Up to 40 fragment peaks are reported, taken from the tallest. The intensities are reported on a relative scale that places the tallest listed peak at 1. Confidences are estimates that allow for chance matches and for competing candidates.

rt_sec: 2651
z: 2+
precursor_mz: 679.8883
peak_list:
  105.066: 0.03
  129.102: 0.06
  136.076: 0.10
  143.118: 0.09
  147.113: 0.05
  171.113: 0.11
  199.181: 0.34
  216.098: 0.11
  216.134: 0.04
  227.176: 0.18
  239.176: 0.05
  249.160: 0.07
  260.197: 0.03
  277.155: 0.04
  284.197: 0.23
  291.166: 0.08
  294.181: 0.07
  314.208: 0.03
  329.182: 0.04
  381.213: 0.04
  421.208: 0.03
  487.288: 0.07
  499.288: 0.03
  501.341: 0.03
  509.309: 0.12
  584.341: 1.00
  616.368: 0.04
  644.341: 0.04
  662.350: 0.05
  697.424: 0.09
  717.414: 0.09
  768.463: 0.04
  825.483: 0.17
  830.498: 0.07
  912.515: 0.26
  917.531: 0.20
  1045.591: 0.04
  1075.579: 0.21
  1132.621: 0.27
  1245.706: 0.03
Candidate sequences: {"GLIYSGALPPVSKG": 0.99}
PTMs: none
Precursor mass error: +1.1 ppm
Share of listed intensity explained: 77%
Cleavages seen: 9 of 13
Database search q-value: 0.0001
Protein match: Pyruvate kinase 2 (pyk2, P73534)
Organism: Synechocystis sp.
Order taken from the database: G1-L2, P10-V11, S12-G14
Fragment matches: 136.076 -> imm(Y); 143.118 -> a2; 171.113 -> b2; 199.181 -> LI-CO internal; 216.098 -> SGA internal; 216.134 -> SK internal; 227.176 -> LI internal; 249.160 -> IY-CO internal; 277.155 -> IY internal; 284.197 -> b3; 291.166 -> y3; 294.181 -> PPV internal; 329.182 -> SGAL internal; 381.213 -> PPVS internal; 421.208 -> IYSG internal; 487.288 -> y5; 509.309 -> PPVSK internal; 584.341 -> y6; 644.341 -> b7-H2O; 662.350 -> b7; 697.424 -> y7; 768.463 -> y8; 825.483 -> y9; 912.515 -> y10; 1075.579 -> y11

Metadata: Sample origin: Synechocystis sp. PCC 6803 substr. GT-I. Conditions of this sample: strain: PCC 6803 substrain GT-I; material: cells; medium: BG-11; setting: turbidostat photobioreactor, artificial day-night light regime, 7% CO2. Peptides were generated by digestion with trypsin. Instrument = Q Exactive HF; fragmentation = HCD.